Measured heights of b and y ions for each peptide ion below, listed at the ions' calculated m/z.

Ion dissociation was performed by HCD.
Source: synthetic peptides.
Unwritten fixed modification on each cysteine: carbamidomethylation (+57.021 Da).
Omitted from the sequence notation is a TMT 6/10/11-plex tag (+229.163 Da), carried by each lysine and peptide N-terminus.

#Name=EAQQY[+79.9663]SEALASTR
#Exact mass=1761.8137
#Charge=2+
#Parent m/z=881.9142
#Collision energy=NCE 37
peak 175.119 I=59 <y1>,
peak 276.167 I=17 <y2>,
peak 359.213 I=100 <b1>,
peak 363.199 I=28 <y3>,
peak 430.250 I=50 <b2>,
peak 434.236 I=33 <y4>,
peak 547.320 I=17 <y5>,
peak 558.308 I=46 <b3>,
peak 618.357 I=31 <y6>,
peak 686.367 I=33 <b4>,
peak 747.400 I=5 <y7>,
peak 834.432 I=42 <y8>,
peak 929.397 I=10 <b5>,
peak 1016.429 I=3 <b6>,
peak 1077.461 I=4 <y9>,
peak 1145.471 I=11 <b7>,
peak 1216.508 I=11 <b8>,
peak 1329.593 I=4 <b9>,
peak 1588.709 I=9 <b12>
END

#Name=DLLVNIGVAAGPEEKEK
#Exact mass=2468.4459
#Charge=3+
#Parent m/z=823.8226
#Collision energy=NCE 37
peak 345.197 I=78 <b1>,
peak 376.276 I=23 <y1>,
peak 431.792 I=5 <y3++>,
peak 458.281 I=74 <b2>,
peak 496.313 I=8 <y4++>,
peak 505.318 I=12 <y2>,
peak 571.365 I=100 <b3>,
peak 609.361 I=14 <y6++>,
peak 637.871 I=13 <y7++>,
peak 670.434 I=53 <b4>,
peak 673.390 I=9 <y8++>,
peak 708.909 I=7 <y9++>,
peak 758.443 I=3 <y10++>,
peak 784.477 I=79 <b5>,
peak 786.953 I=7 <y11++>,
peak 843.496 I=3 <y12++>,
peak 862.576 I=10 <y3>,
peak 897.561 I=15 <b6>,
peak 954.582 I=32 <b7>,
peak 991.619 I=8 <y4>,
peak 1053.651 I=7 <b8>,
peak 1124.688 I=5 <b9>,
peak 1217.714 I=11 <y6>,
peak 1252.746 I=2 <b11>,
peak 1274.736 I=18 <y7>,
peak 1345.773 I=11 <y8>,
peak 1416.810 I=13 <y9>,
peak 1515.878 I=2 <y10>,
peak 1572.900 I=5 <y11>
END

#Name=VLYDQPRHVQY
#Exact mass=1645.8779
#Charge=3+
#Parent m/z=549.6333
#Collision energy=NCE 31
peak 182.081 I=10 <y1>,
peak 310.140 I=4 <y2>,
peak 329.239 I=6 <b1>,
peak 400.214 I=1 <y6++>,
peak 442.323 I=14 <b2>,
peak 464.243 I=1 <y7++>,
peak 551.316 I=38 <b7++>,
peak 605.386 I=9 <b3>,
peak 619.846 I=100 <b8++>,
peak 669.380 I=71 <b9++>,
peak 702.368 I=1 <y5>,
peak 720.413 I=41 <b4>,
peak 733.409 I=18 <b10++>,
peak 799.421 I=9 <y6>,
peak 848.472 I=5 <b5>,
peak 1101.625 I=1 <b7>
END

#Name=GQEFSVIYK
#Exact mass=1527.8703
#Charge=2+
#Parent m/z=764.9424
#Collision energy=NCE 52
peak 287.192 I=84 <b1>,
peak 376.276 I=34 <y1>,
peak 415.250 I=71 <b2>,
peak 539.339 I=22 <y2>,
peak 544.293 I=100 <b3>,
peak 652.423 I=6 <y3>,
peak 691.361 I=46 <b4>,
peak 778.393 I=39 <b5>,
peak 877.462 I=4 <b6>
END